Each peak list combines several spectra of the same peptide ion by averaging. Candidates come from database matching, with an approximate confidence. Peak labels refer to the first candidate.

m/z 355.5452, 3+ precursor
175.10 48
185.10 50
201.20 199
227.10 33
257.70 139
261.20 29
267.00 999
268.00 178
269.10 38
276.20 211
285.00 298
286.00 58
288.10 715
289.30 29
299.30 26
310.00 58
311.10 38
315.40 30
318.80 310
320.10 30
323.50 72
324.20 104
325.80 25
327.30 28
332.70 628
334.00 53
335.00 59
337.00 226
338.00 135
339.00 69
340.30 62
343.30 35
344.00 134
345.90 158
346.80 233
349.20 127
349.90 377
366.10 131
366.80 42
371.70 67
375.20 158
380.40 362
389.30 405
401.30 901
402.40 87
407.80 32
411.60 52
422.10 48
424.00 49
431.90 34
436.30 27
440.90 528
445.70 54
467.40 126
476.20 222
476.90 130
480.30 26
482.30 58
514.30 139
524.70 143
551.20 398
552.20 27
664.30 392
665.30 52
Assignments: 175.10: y1; 201.20: y3²⁺; 257.70: y4²⁺; 276.20: b5²⁺; 288.10: y2; 332.70: b6²⁺; 380.40: b7-H2O²⁺; 389.30: b7²⁺; 401.30: y3; 402.40: y3 iso1; 407.80: y7²⁺; 436.30: b4; 445.70: b8²⁺; 467.40: y8-H2O²⁺; 476.20: y8²⁺; 514.30: y4; 551.20: b5; 552.20: b5 iso1; 664.30: b6; 665.30: b6 iso1
Candidate: IHNADILIR [very strong]
Modified residues: none
Molecular formula: C47H81N15O13
Explained intensity: 48%
Protein: GTP-binding protein 1 (gtp1, P32235)
Protein positions: 211-219
Protein's organism: Schizosaccharomyces pombe
Stretches of unproven order: N3-A4

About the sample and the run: The sample was sourced from Schizosaccharomyces pombe. The fragmentation method was CID. Fragment tolerance: 0.5 m/z.